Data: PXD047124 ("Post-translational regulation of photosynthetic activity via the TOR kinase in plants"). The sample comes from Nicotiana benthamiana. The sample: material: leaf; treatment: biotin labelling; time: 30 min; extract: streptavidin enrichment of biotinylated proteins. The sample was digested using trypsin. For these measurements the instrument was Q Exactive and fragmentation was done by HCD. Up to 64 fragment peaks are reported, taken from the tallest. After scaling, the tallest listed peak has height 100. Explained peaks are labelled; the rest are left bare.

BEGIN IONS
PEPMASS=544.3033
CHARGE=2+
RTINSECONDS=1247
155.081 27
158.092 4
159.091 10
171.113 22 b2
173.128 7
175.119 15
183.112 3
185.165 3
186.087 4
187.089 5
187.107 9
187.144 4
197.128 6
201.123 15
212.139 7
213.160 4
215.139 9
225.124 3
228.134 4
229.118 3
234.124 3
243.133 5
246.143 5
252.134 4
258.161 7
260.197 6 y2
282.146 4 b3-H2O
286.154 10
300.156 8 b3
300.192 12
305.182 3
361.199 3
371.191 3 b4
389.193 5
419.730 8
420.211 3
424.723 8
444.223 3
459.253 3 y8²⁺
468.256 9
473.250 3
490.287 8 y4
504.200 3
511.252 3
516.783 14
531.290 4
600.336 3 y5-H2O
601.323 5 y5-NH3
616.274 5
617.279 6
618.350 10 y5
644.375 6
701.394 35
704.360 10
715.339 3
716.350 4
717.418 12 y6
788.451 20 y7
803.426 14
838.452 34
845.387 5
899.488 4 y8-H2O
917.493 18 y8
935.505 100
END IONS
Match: GLEAVQTEIK, probability 99%
Modified residues: none; Formula: C47H82N12O17; Calculated mass: 1086.5921 Da; Matched intensity: 21%; Bonds covered: 6 of 9; Precursor neutral mass: 1086.592 Da; Stretches of unproven order: G1-L2, T7-E8, I9-K10
Apparently also in the isolation window: VWVANVDTGK (2+, m/z 544.79): 286.154 b2, 305.182 y3, 420.211 y4, 704.360 y7, 803.426 y8